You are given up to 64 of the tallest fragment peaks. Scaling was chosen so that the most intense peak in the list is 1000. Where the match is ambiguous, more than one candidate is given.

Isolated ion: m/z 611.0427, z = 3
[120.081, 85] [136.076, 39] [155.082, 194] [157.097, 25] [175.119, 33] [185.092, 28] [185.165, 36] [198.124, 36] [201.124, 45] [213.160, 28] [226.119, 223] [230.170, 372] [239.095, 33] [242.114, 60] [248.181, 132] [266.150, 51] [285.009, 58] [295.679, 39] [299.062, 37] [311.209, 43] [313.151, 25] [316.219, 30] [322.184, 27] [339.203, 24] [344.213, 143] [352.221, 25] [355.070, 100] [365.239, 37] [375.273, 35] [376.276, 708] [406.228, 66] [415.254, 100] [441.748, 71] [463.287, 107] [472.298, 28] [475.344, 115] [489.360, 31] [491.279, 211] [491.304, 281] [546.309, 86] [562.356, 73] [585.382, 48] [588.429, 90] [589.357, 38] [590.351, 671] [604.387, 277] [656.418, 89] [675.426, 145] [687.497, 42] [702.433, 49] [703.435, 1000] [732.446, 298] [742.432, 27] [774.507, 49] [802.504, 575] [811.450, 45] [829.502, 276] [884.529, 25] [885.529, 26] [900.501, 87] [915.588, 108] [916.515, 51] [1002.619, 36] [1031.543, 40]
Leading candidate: [+229.1629]-NFVLVLSPGALDK[+229.1629] (99%)
Theoretical neutral mass: 1830.1021 Da
Error: +2.3 ppm
Matched intensity: 78%
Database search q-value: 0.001
Protein match: NAD(+) hydrolase SARM1 (SARM1, Q6SZW1)
Protein's organism: Homo sapiens
Order taken from the database: none
Interpreted peaks:
m/z 376.276: y1 +K[+229.1629]
m/z 491.304: y2 +D
m/z 604.387: y3 +L
m/z 675.426: y4 +A
m/z 732.446: y5 +G
m/z 829.502: y6 +P
m/z 415.254: y6^2+
m/z 344.213: b1 +[+229.1629]-N
m/z 491.279: b2 +F
m/z 590.351: b3 +V
m/z 703.435: b4 +L
m/z 802.504: b5 +V
m/z 915.588: b6 +L
m/z 1002.619: b7 +S
m/z 316.219: a1
m/z 463.287: a2
m/z 562.356: a3
m/z 774.507: a5
m/z 155.082: PG internal
m/z 157.097: SP-CO internal
m/z 185.092: SP internal
m/z 185.165: VL-CO internal
m/z 201.124: LS internal
m/z 213.160: VL internal
m/z 226.119: PGA internal
m/z 242.114: SPG internal
m/z 313.151: SPGA internal
m/z 339.203: PGAL internal
m/z 120.081: immonium F
m/z 230.170: cleaved tag

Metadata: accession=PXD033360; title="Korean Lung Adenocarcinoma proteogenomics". Origin (species): Homo sapiens. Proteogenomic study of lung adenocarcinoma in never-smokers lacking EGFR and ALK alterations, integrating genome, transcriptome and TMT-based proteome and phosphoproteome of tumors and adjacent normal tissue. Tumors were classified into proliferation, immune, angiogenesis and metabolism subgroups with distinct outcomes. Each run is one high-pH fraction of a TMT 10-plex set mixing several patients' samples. Sample conditions: material: lung tissue; clinical group: never-smoker lung adenocarcinoma without EGFR or ALK alteration; extract: tryptic peptides, high-pH reversed-phase fraction, global proteome; fraction: 2. The enzyme used for digestion was trypsin. Spectra were recorded on Q Exactive using HCD fragmentation.